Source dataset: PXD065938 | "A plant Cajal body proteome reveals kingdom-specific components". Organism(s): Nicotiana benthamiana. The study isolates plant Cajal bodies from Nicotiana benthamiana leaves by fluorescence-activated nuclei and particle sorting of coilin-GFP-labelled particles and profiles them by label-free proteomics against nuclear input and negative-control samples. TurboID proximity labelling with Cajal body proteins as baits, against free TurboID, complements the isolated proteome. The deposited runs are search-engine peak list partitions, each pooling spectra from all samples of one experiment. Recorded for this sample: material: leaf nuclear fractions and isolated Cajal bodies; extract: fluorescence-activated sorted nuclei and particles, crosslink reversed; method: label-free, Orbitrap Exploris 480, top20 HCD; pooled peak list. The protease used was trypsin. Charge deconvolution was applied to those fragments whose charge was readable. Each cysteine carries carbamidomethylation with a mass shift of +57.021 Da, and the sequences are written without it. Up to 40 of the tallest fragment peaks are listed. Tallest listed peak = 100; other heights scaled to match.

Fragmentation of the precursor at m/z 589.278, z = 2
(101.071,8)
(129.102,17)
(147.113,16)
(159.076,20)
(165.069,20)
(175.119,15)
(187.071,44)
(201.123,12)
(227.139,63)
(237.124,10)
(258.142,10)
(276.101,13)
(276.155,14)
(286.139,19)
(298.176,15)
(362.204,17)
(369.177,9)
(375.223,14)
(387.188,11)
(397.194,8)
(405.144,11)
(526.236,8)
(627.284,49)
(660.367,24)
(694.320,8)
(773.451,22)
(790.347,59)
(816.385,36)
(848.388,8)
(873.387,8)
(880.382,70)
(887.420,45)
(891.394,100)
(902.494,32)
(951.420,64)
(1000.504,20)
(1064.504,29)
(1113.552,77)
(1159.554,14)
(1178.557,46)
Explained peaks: {"880.382": "y7", "951.420": "y8", "227.139": "b2", "887.420": "y8-CH4SO", "816.385": "y7-CH4SO", "1064.504": "y9", "1000.504": "y9-CH4SO", "175.119": "y1", "298.176": "b3", "694.320": "y5"}
Top hit: [+42.0106]-ALAGEDKEM[+15.9949]R (confident, 99%)
Mods: acetylation on the N-terminus and oxidation on M9
Molecular formula: C47H80N14O19S
Share of listed intensity explained: 34%
Order not shown by the fragments: G4-E5, D6-M9